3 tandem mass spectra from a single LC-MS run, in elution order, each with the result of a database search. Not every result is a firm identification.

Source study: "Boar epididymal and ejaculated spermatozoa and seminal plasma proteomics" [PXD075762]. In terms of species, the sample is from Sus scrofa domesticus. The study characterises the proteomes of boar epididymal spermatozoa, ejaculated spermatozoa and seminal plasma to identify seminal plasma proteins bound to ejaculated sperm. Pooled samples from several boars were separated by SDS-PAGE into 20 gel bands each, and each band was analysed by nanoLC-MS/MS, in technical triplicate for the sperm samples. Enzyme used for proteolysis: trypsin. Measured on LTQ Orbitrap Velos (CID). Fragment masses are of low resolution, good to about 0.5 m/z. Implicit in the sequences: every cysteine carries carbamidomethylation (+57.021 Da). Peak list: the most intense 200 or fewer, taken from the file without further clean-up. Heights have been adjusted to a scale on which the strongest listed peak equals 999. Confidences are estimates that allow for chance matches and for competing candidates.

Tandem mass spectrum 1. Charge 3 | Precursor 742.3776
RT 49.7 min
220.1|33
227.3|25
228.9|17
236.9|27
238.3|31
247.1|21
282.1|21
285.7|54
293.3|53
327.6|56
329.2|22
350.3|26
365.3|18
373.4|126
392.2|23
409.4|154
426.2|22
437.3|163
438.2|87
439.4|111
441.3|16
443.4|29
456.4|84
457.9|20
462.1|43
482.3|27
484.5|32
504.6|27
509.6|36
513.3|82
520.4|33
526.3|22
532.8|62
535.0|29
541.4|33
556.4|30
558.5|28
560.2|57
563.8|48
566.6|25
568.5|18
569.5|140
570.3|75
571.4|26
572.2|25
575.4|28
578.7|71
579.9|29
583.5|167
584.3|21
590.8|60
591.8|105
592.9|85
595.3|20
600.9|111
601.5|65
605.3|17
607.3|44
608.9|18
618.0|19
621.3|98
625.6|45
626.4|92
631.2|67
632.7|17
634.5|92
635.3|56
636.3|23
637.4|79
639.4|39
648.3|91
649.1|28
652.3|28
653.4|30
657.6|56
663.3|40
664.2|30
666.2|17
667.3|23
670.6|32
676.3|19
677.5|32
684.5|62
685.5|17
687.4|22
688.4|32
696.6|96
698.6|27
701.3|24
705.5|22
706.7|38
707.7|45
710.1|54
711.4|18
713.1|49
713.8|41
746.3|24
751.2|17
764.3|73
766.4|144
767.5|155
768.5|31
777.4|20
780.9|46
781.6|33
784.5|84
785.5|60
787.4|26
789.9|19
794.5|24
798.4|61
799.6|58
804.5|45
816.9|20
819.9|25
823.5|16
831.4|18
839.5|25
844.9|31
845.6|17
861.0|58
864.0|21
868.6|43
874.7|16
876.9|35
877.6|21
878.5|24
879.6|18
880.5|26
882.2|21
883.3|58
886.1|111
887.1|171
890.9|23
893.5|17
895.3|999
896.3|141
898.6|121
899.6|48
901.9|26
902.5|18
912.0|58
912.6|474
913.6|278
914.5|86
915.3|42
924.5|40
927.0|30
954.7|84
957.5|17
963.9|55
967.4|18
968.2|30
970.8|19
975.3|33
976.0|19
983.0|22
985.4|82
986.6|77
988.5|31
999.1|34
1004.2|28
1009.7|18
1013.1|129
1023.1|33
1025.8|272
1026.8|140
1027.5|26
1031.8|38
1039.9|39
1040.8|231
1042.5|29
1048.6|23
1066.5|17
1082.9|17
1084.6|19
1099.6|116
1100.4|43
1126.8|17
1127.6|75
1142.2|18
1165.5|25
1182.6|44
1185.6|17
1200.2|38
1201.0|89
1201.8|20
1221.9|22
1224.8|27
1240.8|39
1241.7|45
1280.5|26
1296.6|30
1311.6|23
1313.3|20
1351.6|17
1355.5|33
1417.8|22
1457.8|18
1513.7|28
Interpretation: LTQVIEN[Deamidated]WTNQNLSFAAFK
P(correct): 0.25
Fragment matches: y5 583.5, y9 1025.8, y9²⁺ 513.3, y11 1240.8, y11²⁺ 621.3, b6 684.5, b8 985.4, b10²⁺ 600.9, b15²⁺ 895.3, y7-NH3 766.4, b10-H2O²⁺ 591.8, b6 M+1 685.5, y9 M+1 1026.8

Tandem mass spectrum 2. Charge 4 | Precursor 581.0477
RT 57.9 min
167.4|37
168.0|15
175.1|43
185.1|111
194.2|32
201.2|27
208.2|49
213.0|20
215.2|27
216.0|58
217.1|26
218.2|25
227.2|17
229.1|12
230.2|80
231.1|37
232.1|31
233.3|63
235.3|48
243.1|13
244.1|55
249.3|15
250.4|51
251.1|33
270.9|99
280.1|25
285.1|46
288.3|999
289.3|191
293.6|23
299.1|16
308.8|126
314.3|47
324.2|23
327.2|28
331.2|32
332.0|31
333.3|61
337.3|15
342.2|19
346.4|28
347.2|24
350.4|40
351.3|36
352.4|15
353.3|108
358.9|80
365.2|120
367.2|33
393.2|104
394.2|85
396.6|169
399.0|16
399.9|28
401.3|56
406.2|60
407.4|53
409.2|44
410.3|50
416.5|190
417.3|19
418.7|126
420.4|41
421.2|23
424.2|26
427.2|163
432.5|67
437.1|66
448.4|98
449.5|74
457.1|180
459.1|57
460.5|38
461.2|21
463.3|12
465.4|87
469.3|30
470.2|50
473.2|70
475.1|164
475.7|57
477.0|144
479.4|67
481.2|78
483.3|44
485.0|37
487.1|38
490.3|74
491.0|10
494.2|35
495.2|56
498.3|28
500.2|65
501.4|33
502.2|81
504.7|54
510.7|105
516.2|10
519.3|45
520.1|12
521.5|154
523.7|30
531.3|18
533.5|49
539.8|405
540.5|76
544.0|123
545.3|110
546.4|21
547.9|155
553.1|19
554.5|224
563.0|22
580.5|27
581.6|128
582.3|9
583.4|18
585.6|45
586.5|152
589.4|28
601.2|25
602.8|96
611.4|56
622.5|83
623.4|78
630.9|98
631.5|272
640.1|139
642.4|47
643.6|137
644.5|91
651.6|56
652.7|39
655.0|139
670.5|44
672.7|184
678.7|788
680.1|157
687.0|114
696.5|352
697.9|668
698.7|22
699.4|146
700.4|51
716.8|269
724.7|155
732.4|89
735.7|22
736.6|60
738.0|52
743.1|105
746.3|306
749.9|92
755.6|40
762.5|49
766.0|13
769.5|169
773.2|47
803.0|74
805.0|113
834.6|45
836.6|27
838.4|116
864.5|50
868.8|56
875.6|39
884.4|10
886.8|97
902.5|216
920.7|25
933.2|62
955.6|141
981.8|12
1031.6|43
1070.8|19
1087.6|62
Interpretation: NDEALRHLEAELGSERPDLR picked at isotope +1
P(correct): 0.99
Molecular formula: C96H158N32O35
Calculated mass: 2319.1567 Da
Fragment matches: y1 175.1, y2 288.3, y6²⁺ 393.2, y8²⁺ 465.4, y10²⁺ 586.5, y13²⁺ 743.1, y17³⁺ 655.0, y18³⁺ 697.9, b2 230.2, b6 699.4, b7²⁺ 418.7, b9²⁺ 539.8, b12²⁺ 696.5, b18³⁺ 678.7, b11²⁺ or b17³⁺ 640.1, b6 M+1 700.4

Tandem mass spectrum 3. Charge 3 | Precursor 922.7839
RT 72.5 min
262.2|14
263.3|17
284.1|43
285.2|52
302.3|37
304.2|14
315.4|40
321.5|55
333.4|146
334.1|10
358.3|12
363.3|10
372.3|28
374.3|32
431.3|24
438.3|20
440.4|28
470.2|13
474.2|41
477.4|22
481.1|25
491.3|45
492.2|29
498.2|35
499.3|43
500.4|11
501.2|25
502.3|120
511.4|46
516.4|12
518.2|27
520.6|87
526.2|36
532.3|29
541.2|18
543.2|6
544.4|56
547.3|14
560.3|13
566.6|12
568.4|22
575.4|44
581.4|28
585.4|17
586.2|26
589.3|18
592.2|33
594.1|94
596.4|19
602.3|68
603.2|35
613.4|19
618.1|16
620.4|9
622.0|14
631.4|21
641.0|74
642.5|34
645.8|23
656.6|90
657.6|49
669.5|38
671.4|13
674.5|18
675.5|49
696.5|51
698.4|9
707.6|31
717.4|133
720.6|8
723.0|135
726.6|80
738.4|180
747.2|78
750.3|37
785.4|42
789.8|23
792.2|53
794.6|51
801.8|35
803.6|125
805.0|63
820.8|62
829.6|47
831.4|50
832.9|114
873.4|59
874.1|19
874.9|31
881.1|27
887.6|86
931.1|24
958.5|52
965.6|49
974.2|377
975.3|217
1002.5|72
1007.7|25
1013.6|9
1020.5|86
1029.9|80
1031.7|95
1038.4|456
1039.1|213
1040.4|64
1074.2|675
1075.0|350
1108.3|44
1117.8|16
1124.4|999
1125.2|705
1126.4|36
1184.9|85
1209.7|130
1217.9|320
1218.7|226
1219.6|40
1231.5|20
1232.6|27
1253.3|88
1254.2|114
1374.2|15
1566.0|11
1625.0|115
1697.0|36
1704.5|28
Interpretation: FNAWTAQSNSASEWLQIDLGSQ[Deamidated]RR
P(correct): 0.35
Next best: FNAWTAQSN[Deamidated]SASEWLQIDLGSQRR (prob. 0.25); FNAWTAQSNSASEWLQ[Deamidated]IDLGSQRR (prob. 0.20); FNAWTAQ[Deamidated]SNSASEWLQIDLGSQRR (prob. 0.10)
Fragment matches for the leading candidate: y6 717.4, y7 832.9, y10²⁺ 594.1, y16²⁺ 931.1, y17²⁺ 974.2, y18²⁺ 1038.4, y19²⁺ 1074.2, y20²⁺ 1124.4, y21²⁺ 1217.9, y22²⁺ 1253.3, b3 333.4, b9 1020.5, b22²⁺ 1218.7, y18-H2O²⁺ 1029.9, b3-H2O 315.4, b4-NH3 502.3